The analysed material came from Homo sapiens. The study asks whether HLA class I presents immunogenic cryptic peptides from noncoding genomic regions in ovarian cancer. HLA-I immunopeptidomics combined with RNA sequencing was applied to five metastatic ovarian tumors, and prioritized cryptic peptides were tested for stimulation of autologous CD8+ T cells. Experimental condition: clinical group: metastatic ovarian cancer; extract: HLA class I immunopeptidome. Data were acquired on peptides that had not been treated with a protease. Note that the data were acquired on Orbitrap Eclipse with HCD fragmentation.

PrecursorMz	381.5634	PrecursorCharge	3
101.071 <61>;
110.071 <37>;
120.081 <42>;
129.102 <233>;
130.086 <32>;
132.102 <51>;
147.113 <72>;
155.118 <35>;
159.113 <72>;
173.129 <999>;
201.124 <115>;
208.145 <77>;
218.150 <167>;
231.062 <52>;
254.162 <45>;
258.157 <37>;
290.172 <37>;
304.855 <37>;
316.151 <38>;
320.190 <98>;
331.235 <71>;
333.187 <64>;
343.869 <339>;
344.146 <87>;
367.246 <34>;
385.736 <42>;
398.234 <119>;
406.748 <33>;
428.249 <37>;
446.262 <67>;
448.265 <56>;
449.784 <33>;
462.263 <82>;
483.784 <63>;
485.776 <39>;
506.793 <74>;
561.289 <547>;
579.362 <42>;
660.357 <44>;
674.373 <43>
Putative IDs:
  RTRELRQAL, 0.90
Matched intensity: 9%
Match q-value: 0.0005
Species: Homo sapiens
Precursor neutral mass: 1141.668 Da
Residues whose order the peaks leave open: R1-T2, R3-R6, Q7-A8
Identified fragments: 101.071 (imm Q), 132.102 (y1), 258.157 (b2), 398.234 (b6-NH3^2), 406.748 (b6^2), 462.263 (b7-NH3^2)